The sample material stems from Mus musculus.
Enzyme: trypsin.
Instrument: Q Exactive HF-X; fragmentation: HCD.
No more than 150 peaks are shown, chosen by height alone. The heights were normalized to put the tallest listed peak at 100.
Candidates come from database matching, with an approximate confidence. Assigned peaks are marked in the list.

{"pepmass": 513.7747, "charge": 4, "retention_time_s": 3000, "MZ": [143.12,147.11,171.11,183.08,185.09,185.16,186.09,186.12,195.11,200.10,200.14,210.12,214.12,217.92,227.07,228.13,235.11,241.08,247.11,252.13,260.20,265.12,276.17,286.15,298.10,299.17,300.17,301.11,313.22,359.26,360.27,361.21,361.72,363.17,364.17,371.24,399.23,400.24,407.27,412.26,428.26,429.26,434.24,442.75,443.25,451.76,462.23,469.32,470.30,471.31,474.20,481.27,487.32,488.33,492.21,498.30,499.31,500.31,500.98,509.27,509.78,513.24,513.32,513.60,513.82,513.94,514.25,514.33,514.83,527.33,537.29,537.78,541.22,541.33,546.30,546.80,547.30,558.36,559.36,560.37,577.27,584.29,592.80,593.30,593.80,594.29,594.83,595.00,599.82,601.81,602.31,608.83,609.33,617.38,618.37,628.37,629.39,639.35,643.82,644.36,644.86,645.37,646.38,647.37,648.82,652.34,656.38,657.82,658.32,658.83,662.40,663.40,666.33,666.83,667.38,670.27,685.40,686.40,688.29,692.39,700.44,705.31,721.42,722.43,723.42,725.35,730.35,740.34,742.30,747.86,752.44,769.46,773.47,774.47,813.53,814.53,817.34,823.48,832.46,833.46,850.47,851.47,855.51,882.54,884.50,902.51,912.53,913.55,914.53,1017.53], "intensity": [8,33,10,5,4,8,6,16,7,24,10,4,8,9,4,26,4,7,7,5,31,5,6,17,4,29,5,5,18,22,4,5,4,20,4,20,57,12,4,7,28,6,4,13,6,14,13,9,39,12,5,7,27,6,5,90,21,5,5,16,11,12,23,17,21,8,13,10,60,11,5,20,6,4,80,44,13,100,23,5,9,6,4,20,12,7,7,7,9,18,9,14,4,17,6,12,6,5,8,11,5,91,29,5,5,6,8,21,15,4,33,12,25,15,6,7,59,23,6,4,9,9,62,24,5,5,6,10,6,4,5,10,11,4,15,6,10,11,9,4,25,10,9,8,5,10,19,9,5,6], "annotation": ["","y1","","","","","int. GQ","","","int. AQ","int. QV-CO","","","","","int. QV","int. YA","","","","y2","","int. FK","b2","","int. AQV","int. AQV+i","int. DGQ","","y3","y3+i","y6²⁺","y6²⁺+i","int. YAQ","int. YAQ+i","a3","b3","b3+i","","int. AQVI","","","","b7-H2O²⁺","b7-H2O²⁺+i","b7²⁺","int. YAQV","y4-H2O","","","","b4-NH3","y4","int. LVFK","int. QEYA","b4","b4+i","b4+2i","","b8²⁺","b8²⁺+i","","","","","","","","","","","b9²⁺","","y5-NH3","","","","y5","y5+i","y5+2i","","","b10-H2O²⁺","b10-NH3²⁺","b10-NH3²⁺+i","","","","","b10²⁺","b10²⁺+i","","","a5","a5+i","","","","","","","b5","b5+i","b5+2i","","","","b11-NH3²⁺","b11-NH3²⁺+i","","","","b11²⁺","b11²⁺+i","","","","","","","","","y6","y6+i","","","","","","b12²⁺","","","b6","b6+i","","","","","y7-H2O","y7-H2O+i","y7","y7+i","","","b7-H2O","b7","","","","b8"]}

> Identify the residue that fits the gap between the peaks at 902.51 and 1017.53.
The distance between the peaks is 115.02, which fits the residue mass of aspartate (D), 115.03.

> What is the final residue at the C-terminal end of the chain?
Lysine, symbol K.

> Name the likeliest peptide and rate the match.
RELVFKEDGQEYAQVIK (high)

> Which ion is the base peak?
What appears at m/z 558.36 is y5, namely the last 5 residues (AQVIK), charge 1+.